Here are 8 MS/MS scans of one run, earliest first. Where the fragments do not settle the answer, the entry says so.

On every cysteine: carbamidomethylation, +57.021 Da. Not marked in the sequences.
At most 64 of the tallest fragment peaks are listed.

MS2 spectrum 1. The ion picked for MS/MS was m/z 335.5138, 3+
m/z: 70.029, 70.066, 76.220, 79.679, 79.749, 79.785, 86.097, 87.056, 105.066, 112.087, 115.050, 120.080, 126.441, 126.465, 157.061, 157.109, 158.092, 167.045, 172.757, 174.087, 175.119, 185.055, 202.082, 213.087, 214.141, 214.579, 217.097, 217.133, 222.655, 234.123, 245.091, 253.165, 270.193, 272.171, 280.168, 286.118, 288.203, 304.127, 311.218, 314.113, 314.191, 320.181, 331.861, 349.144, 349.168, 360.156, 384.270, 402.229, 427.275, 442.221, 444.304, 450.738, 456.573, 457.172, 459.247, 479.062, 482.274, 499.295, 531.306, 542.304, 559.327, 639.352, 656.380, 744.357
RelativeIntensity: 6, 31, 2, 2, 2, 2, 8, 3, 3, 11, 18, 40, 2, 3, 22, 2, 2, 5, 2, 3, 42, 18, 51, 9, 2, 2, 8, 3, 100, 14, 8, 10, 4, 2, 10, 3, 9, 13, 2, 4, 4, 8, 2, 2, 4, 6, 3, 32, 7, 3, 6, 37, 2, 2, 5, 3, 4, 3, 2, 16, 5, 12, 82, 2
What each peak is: y1+ (175.12), y3+ (444.30), y3++ (222.66), y4+ (559.33), y4++ (280.17), y5+ (656.38), y6++ (402.23), y7++ (459.25), b2+ (202.08), b3+ (349.14), y1-H2O+ (157.11), y1-NH3+ (158.09), y2-NH3+ (314.19), y3-NH3+ (427.28), y3-NH3++ (214.14), y4-NH3+ (542.30), y5-NH3+ (639.35), y5-NH3++ (320.18), y7-NH3++ (450.74), b2-NH3+ (185.06), a2+ (174.09), int(PD) (213.09), int(IR) (270.19), int(FPD) (360.16), imm. P (70.07), imm. L/I (86.10), imm. N (87.06), imm. R-NH3 (112.09), imm. F (120.08)
Best candidate: SNFPDIRR
ID confidence: near certain
Mods: none | Molecular formula: C43H69N15O13 | Theoretical neutral mass: 1003.5199 Da | Precursor error: -0.4 ppm | Observed mass: 1003.520 Da

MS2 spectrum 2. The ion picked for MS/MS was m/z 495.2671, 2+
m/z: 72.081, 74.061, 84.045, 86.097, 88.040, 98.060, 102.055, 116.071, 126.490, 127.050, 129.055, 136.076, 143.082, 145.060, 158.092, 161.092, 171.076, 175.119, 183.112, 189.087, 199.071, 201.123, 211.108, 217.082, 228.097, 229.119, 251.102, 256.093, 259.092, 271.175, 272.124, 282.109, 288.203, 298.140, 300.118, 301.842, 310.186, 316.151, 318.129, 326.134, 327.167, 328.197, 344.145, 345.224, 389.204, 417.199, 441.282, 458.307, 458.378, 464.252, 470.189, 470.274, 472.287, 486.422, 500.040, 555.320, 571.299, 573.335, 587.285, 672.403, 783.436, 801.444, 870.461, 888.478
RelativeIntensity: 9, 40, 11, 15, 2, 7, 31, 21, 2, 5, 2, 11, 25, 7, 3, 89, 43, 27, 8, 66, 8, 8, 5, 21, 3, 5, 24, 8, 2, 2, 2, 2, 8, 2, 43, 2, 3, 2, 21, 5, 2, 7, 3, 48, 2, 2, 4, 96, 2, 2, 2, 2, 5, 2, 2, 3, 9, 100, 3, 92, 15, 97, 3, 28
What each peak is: y1+ (175.12), y2+ (288.20), y3+ (345.22), y4+ (458.31), y5+ (573.34), y6+ (672.40), y7+ (801.44), y8+ (888.48), b2+ (189.09), b3+ (318.13), b4+ (417.20), y1-NH3+ (158.09), y2-NH3+ (271.18), y3-NH3+ (328.20), y4-NH3+ (441.28), y5-H2O+ (555.32), y7-H2O+ (783.44), y8-H2O+ (870.46), b2-H2O+ (171.08), b3-H2O+ (300.12), a1+ (74.06), a2+ (161.09), a4+ (389.20), int(SE-H2O) (199.07), int(EV-CO) (201.12), int(EV-H2O) (211.11), int(SE) (217.08), int(EV) (229.12), int(SEV-H2O) (298.14), int(SEV) (316.15), int(EVD-H2O) (326.13), int(EVD) (344.15), imm. V (72.08), imm. E-H2O (84.05), imm. L/I (86.10), imm. D (88.04), imm. E (102.06)
Best candidate: TSEVDLGIR
ID confidence: near certain
Mods: none | Molecular formula: C41H72N12O16 | Theoretical neutral mass: 988.5189 Da | Precursor error: +0.7 ppm | Observed mass: 988.520 Da

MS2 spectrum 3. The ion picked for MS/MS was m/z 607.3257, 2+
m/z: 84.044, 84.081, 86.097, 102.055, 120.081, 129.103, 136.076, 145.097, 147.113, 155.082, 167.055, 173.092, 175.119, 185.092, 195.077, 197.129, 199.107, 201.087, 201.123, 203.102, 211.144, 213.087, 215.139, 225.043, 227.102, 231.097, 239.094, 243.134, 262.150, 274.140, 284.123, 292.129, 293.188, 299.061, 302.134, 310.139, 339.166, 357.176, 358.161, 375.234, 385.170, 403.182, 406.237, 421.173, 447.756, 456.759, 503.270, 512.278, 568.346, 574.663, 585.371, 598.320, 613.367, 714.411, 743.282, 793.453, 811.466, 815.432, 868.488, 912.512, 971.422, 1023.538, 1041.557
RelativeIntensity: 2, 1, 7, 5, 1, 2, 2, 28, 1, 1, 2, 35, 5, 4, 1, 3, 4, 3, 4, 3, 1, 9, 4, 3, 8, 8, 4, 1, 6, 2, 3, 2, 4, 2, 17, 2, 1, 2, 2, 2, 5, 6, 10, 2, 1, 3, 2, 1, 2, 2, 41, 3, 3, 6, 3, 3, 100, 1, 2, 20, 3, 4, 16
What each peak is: y1+ (175.12), y2+ (262.15), y3+ (375.23), y5+ (585.37), y5++ (293.19), y6+ (714.41), y7+ (811.47), y7++ (406.24), y8+ (912.51), y8++ (456.76), y9+ (1041.56), b2+ (173.09), b3+ (302.13), b4+ (403.18), y5-NH3+ (568.35), y7-H2O+ (793.45), y8-H2O++ (447.76), y9-H2O+ (1023.54), y9-H2O++ (512.28), b2-H2O+ (155.08), b3-H2O+ (284.12), b4-H2O+ (385.17), a2+ (145.10), a3+ (274.14), precursor-H2O++ (598.32), int(TP) (199.11), int(AE) (201.09), int(IS) (201.12), int(ET-CO) (203.10), int(PL) (211.14), int(ET-H2O) (213.09), int(PE) (227.10), int(ET) (231.10), imm. E-H2O (84.04), imm. L/I (86.10), imm. E (102.06)
Best candidate: TAETPEPLISR
ID confidence: near certain
Mods: none | Molecular formula: C52H88N14O19 | Theoretical neutral mass: 1212.6350 Da | Precursor error: +1.5 ppm | Observed mass: 1212.637 Da

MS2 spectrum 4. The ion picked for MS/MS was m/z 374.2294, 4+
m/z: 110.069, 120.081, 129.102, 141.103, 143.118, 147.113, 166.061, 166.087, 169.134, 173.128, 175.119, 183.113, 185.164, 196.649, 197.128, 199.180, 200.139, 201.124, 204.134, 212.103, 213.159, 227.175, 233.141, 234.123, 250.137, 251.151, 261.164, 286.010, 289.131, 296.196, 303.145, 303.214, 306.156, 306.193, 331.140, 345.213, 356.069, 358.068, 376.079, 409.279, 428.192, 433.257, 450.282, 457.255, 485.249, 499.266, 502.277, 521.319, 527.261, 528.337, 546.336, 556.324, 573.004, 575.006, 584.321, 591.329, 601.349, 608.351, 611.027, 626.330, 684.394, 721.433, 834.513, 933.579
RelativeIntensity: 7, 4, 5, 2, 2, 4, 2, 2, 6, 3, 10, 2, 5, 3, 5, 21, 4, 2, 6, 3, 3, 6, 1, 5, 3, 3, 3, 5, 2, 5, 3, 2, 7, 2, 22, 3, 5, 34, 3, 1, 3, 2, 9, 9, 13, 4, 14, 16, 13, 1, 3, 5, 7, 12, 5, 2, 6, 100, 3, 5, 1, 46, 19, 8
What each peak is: y1+ (175.12), y2+ (303.21), y3+ (450.28), y4+ (521.32), y4++ (261.16), y5+ (608.35), y6+ (721.43), y7+ (834.51), y8+ (933.58), y3-NH3+ (433.26), y5-NH3+ (591.33), a2+ (200.14), int(PV-CO) (169.13), int(IS-CO) (173.13), int(IS-H2O) (183.11), int(VI-CO) (185.16), int(PV) (197.13), int(II-CO) (199.18), int(IS) (201.12), int(VI) (213.16), int(II) (227.18), int(IH) (251.15), int(PVV) (296.20), int(PVVI) (409.28), imm. H (110.07), imm. F (120.08)
Best candidate: NIHPVVIISAFKR
ID confidence: near certain
Mods: none | Molecular formula: C70H116N20O16 | Theoretical neutral mass: 1492.8878 Da | Precursor error: +0.5 ppm | Observed mass: 1492.888 Da

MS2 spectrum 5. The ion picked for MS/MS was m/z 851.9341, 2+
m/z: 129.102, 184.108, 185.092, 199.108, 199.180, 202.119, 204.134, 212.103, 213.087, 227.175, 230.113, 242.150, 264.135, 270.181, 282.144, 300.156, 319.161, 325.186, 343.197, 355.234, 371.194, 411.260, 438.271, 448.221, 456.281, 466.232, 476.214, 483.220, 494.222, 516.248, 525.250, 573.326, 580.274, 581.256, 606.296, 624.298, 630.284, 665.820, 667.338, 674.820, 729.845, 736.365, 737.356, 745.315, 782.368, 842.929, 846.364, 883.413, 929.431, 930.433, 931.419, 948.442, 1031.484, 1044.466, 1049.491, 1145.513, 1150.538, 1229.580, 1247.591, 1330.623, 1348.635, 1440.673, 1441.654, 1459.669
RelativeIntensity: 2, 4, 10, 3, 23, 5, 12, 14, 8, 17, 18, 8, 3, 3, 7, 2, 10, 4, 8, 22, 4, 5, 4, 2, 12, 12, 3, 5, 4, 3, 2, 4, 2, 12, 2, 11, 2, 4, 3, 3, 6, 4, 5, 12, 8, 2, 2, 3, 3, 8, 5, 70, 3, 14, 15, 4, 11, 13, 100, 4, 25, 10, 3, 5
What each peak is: y5+ (573.33), b3+ (270.18), b10+ (930.43), a2+ (129.10), precursor-H2O++ (842.93)
Best candidate: VGLVGM[+15.9949]NDAGVTPTDLK
ID confidence: toss-up
Observed mass: 1701.854 Da

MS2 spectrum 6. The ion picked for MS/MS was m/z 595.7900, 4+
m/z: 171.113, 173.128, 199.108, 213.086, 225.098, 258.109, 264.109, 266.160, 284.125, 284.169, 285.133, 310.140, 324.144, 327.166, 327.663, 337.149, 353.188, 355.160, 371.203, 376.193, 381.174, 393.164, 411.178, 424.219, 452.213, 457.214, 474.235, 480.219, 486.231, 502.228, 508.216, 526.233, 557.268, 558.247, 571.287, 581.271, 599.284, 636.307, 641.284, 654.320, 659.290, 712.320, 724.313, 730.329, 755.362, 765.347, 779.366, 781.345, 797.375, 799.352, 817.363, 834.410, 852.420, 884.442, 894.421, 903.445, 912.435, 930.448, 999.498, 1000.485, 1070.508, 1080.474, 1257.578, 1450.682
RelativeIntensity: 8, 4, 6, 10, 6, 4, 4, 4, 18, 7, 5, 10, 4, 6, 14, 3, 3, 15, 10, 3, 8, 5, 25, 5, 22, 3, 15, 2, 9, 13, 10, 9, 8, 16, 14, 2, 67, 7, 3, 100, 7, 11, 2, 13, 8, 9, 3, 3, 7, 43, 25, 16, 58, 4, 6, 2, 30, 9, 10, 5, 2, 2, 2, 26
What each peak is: y2+ (284.17), y3+ (371.20), y4+ (486.23), y5+ (557.27), y6+ (654.32), y6++ (327.66), y7+ (755.36), y8+ (852.42), y9+ (999.50), y11++ (571.29), y14+ (1450.68), b3+ (411.18), b4+ (558.25), b5+ (659.29), b6+ (730.33), b7+ (817.36), b8+ (930.45), b17++ (912.44), y2-H2O+ (266.16), y3-H2O+ (353.19), y6-H2O+ (636.31), y8-H2O+ (834.41), b3-H2O+ (393.16), b5-H2O+ (641.28), b6-H2O+ (712.32), b7-H2O+ (799.35), b17-H2O++ (903.45), int(PT-CO) (171.11), int(PT) (199.11), int(PD) (213.09), int(SH) (225.10), int(DAA) (258.11), int(PDA) (284.13), int(HF) (285.13), int(PPD) (310.14), int(WH) (324.14), int(PDAA) (355.16), int(PPDA) (381.17), int(PPDAA) (452.21), int(PDAAF) (502.23), int(PADSH) (508.22), int(PPDAAF) (599.28)
Best candidate: SWHFTASLPPDAAFPTPADSHK
ID confidence: near certain
Mods: none | Molecular formula: C110H154N28O32 | Theoretical neutral mass: 2379.1284 Da | Precursor error: +1.0 ppm | Observed mass: 2379.131 Da

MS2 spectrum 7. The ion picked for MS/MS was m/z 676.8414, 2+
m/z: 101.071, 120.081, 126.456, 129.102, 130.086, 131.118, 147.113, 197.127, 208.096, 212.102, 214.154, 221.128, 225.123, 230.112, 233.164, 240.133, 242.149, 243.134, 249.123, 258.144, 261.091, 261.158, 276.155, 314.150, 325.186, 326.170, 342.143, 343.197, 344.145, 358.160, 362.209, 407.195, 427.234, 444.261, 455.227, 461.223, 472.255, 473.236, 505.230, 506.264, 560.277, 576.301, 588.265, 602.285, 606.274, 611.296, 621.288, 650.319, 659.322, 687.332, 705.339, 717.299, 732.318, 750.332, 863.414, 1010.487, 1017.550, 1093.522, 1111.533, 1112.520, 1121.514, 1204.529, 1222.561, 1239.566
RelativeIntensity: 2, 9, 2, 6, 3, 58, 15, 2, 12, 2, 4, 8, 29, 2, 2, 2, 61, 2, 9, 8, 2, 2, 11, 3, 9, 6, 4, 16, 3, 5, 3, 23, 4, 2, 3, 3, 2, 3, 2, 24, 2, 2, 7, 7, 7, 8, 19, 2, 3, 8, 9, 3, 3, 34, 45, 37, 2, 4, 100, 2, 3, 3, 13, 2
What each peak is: y1+ (147.11), y2+ (276.16), y3+ (407.20), y4+ (506.26), y5+ (621.29), y6+ (750.33), y7+ (863.41), y8+ (1010.49), y9+ (1111.53), b2+ (242.15), b3+ (343.20), y1-H2O+ (129.10), y1-NH3+ (130.09), y2-H2O+ (258.14), y6-H2O+ (732.32), y9-H2O+ (1093.52), y10-NH3+ (1222.56), y10-H2O++ (611.30), b2-NH3+ (225.12), b3-H2O+ (325.19), b3-NH3+ (326.17), b4-H2O+ (472.26), b4-NH3+ (473.24), a2+ (214.15), int(QT-H2O) (212.10), int(TF-CO) (221.13), int(QT) (230.11), int(FL-CO) (233.16), int(LE) (243.13), int(TF) (249.12), int(ME) (261.09), int(FL) (261.16), int(EDV) (344.15), int(LED) (358.16), int(TFL) (362.21), int(FLED) (505.23), imm. Q (101.07), imm. F (120.08)
Best candidate: LQTFLEDVMEK
ID confidence: near certain
Mods: none | Molecular formula: C60H97N13O20S | Theoretical neutral mass: 1351.6694 Da | Precursor error: -0.8 ppm | Observed mass: 1351.668 Da

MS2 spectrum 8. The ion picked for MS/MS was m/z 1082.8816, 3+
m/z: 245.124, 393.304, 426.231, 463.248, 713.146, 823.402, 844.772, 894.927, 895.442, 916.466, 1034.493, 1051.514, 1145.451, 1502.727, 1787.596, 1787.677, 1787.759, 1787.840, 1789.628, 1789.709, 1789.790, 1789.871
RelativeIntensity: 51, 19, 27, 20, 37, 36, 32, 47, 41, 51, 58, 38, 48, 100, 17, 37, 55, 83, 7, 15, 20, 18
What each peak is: y5+ (463.25), y18+ (1787.84), b2+ (245.12)
Best candidate: FPPGSIALFETWIPAAEHSSGLDNFVTSGAK
ID confidence: toss-up
Observed mass: 3245.623 Da

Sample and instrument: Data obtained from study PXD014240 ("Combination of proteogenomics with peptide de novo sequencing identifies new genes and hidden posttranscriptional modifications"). The sample comes from Sordaria macrospora. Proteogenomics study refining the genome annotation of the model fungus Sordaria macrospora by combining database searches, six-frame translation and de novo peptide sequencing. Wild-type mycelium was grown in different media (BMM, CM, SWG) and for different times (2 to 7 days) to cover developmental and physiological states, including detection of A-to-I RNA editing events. Experimental condition: strain: R19027 (wild type); genotype: wild type; genome: PRJNA391581; material: mycelium; time: 7 days; medium: BMM liquid medium; method: trypsin digestion, pH 8. Digested with trypsin.